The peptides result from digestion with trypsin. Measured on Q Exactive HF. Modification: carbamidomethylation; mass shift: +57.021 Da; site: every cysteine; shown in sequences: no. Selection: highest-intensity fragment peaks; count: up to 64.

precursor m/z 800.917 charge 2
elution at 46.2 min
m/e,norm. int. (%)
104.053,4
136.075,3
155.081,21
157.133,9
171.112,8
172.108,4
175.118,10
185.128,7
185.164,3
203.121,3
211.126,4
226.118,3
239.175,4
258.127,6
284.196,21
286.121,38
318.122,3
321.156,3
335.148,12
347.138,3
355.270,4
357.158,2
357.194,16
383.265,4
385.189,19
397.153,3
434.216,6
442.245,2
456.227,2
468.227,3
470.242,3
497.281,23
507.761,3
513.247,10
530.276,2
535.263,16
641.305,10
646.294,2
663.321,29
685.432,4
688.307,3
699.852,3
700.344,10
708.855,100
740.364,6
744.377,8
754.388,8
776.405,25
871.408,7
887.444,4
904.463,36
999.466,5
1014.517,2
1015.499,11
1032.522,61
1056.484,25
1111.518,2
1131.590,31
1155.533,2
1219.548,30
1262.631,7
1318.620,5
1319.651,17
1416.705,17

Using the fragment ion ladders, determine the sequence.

Neutral mass 1599.819 Da (precursor m/z 800.917, 2+).

y series (read from the C-terminus; start 19.018, water plus a proton):
y1 175.118: +156.100 = R
y2 335.148: +160.030 = C(+57.02)
y3 434.216: +99.068 = V
y4 535.263: +101.047 = T
y5 663.321: +128.058 = Q
y6 776.405: +113.084 = L/I
y7 904.463: +128.058 = Q
y8 1032.522: +128.059 = Q
y9 1131.590: +99.068 = V
y10 1262.631: +131.041 = M
y11 1319.651: +57.020 = G
y12 1416.705: +97.054 = P
From the end of the y ladder to the whole peptide (MH+): 184.12 = maybe A + L/I; order not shown

b series | from N-terminus | start H+ (1.007):
b2 185.128: +184.121 = maybe A + L/I; order not shown
b? 470.242: +285.114 = unidentified residues

Result: {184.121}PGMVQQLQTVCR, incomplete where a mass is shown. I and L are not distinguished.

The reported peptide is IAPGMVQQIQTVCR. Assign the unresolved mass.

The gap of 184.121 is IA, calculated 184.121.
Calculated mass 1599.823 Da; observed 1599.819 Da.

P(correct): 99%
Peak labels:
708.86,y12++
1032.52,y8
286.12,internal PGM
904.46,y7
1131.59,y9
663.32,y5
776.41,y6
155.08,internal PG
385.19,internal PGMV
1416.71,y12
1319.65,y11
535.26,y4
335.15,y2
1015.50,y8-NH3
700.34,y12-NH3++
641.31,internal PGMVQQ
175.12,y1
513.25,internal PGMVQ
157.13,a2
744.38,y13++
1262.63,y10
185.13,b2
434.22,y3
104.05,imm(M)
887.44,y7-NH3
699.85,y12-H2O++
507.76,y8-H2O++
226.12,internal APG
470.24,b5
318.12,y2-NH3
646.29,y5-NH3
357.16,internal APGM
1014.52,y8-H2O
442.25,a5